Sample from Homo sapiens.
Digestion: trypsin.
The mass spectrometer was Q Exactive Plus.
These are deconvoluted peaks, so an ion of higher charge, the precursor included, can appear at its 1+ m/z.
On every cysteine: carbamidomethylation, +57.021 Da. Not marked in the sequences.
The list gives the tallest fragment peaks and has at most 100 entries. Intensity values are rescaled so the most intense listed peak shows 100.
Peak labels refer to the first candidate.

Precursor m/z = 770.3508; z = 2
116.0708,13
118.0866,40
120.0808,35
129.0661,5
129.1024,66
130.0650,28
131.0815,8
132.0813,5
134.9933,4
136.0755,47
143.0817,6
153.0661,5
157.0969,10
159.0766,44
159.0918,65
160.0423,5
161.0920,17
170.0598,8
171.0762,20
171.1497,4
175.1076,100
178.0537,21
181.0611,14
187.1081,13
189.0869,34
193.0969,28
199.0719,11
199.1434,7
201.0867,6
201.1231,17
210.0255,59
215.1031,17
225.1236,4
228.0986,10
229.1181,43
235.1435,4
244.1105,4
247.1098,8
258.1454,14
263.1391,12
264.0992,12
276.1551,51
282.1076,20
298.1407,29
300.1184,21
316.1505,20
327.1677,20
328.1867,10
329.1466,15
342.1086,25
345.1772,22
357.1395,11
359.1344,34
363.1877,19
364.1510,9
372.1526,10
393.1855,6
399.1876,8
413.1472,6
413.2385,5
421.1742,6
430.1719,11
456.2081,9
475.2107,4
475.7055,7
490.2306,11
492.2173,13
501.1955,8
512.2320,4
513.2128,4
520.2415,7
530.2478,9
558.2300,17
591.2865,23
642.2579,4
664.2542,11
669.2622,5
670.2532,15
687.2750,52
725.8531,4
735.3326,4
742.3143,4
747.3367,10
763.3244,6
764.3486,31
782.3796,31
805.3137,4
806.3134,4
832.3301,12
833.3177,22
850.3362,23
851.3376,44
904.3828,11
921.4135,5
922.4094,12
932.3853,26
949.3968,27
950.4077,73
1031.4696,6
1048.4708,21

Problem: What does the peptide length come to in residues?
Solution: 15 residues.

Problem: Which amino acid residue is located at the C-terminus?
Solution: The residue is valine (V).

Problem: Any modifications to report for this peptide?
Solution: No reportable modification.

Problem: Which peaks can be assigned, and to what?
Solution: 118.0866 (y1), 136.0755 (Y immonium), 157.0969 (y2-H2O), 159.0918 (W immonium), 175.1076 (y2), 244.1105 (b2), 258.1454 (y3-H2O), 276.1551 (y3), 298.1407 (int. VES-H2O), 316.1505 (int. VES), 328.1867 (int. VVE), 329.1466 (int. AGAE), 345.1772 (y4-H2O), 359.1344 (b3), 363.1877 (y4), 364.1510 (int. AEY), 421.1742 (int. GAEY), 430.1719 (b4), 558.2300 (b6), 669.2622 (b7-H2O), 687.2750 (b7), 832.3301 (b8-H2O), 850.3362 (b8), 921.4135 (a9), 949.3968 (b9), 1048.4708 (b10)

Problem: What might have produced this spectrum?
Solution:
#1 WGDAGAEYVVESTGV: very strong

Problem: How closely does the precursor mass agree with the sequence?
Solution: We calculate m/z 770.3517, so the error is -1.2 ppm.